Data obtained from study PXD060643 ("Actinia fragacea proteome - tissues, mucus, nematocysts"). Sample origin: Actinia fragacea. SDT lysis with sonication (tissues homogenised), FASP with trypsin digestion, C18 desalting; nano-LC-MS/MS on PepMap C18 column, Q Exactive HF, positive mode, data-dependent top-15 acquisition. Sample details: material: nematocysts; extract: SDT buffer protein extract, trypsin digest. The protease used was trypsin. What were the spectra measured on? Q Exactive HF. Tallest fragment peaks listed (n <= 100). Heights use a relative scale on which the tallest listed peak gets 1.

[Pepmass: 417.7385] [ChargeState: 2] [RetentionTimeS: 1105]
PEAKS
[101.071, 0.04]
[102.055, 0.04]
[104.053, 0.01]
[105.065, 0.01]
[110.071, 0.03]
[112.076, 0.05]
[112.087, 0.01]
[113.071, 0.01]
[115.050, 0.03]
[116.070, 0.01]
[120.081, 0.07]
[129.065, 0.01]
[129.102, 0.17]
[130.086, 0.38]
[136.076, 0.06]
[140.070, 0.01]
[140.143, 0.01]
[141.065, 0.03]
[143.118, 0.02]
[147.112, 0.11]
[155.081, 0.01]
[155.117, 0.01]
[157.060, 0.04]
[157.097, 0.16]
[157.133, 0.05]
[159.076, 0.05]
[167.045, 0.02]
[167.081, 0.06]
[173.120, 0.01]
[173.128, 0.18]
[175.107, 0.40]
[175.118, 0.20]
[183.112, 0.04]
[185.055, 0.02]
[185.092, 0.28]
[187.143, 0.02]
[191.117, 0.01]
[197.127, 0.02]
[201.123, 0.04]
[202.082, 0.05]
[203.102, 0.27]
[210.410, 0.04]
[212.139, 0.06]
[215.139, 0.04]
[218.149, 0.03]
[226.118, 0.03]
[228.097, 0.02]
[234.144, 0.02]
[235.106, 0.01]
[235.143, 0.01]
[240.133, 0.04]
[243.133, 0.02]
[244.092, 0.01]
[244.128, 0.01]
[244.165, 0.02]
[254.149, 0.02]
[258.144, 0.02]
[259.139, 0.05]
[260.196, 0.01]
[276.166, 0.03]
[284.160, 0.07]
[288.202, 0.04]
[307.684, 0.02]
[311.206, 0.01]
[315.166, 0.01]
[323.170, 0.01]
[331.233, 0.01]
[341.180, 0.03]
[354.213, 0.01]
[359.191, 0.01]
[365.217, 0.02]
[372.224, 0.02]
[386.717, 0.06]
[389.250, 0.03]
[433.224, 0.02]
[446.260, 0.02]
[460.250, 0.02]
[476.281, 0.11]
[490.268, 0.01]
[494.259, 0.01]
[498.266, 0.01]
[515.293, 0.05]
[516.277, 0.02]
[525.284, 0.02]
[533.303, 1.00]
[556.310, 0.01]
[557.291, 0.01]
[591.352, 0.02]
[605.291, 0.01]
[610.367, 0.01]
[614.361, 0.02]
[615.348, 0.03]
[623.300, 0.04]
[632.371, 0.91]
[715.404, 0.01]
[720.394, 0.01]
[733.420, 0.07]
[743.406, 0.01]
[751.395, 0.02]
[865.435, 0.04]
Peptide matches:
1. TTVGSLTR, 99%
Theoretical neutral mass: 833.4607 Da
Precursor error: +2.1 ppm
Explained intensity: 69%
Observed mass: 833.462 Da
Stretches of unproven order: none
Annotation: 112.087: imm(R-NH3), 129.102: int VG-CO, 157.097: int VG, 173.128: int TV-CO, 175.107: a2+, 175.118: y1+, 183.112: int TV-H2O, 185.092: b2-H2O+, 187.143: int LT-CO, 197.127: int LT-H2O, 201.123: int TV, 203.102: b2+, 215.139: int LT, 226.118: int VGS-H2O, 240.133: int TVG-H2O, 244.128: int VGS, 258.144: int TVG, 259.139: y2-NH3+, 276.166: y2+, 284.160: b3-H2O+, 307.684: y6-H2O++, 341.180: b4-H2O+, 359.191: b4+, 372.224: y3-NH3+, 389.250: y3+, 476.281: y4+, 515.293: y5-H2O+, 516.277: y5-NH3+, 533.303: y5+, 614.361: y6-H2O+, 615.348: y6-NH3+, 632.371: y6+, 715.404: y7-H2O+, 733.420: y7+